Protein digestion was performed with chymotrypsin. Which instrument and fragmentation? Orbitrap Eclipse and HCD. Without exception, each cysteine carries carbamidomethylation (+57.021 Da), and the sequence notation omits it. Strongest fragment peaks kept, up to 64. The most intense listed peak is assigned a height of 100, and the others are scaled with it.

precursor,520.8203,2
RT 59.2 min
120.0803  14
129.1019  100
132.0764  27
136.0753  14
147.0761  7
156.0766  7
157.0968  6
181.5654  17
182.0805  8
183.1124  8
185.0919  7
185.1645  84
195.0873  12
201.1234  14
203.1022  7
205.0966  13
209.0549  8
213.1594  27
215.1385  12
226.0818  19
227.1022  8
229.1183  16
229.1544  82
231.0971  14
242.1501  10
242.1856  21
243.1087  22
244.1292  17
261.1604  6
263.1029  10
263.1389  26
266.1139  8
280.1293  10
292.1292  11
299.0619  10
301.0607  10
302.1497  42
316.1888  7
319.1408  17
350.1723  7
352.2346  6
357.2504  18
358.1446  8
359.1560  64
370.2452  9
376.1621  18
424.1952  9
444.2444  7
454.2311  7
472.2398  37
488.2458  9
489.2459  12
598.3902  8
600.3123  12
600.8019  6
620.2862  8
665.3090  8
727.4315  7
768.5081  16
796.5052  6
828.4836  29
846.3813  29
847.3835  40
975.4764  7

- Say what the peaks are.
  y2+ (229.1544); y3+ (357.2504); y5+ (598.3902); y6+ (727.4315); y7+ (828.4836); b2+ (213.1594); a2+ (185.1645); TEQ internal (359.1560); QLK internal (370.2452); ITEQ internal (472.2398)

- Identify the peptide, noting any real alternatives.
  1. VITEQLKPL (almost certain)
Further peaks fit a co-eluting peptide: NQVEIKPEMIGHY (3+), giving y1+ (182.0805); b2+ (243.1087); y2+ (319.1408); y3+ (376.1621); y4+ (489.2459); y5+ (620.2862); y7+ (846.3813)